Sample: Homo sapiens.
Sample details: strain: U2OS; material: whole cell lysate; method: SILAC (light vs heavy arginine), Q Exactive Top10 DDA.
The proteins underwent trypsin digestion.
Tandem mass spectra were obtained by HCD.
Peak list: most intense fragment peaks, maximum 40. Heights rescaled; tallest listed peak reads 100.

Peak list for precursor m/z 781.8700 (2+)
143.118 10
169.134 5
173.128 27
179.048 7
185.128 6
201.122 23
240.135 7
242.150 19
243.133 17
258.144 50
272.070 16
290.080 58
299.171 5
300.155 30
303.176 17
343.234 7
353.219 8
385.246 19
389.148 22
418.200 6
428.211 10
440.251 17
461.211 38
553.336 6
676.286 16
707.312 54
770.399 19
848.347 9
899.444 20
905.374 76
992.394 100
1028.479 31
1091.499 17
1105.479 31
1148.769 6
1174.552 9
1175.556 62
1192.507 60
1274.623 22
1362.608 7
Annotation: 303.176 is y(3); 418.200 is y(4); 676.286 is y(6); 848.347 is y(8); 992.394 is y(10); 1105.479 is y(11); 1192.507 is y(12); 1362.608 is y(14); 201.122 is b(2); 258.144 is b(3); 240.135 is b(3)-H2O; 353.219 is b(4)-H2O; 440.251 is b(5)-H2O; 553.336 is b(6)-H2O; 173.128 is a(2)
Match: SLGLSLSGGDQ[+0.9840]EDAGR (near certain, 99%)
Molecular formula: C62H103N19O28
Calculated mass: 1561.7220 Da
Error: +2.2 ppm
Explained intensity: 39%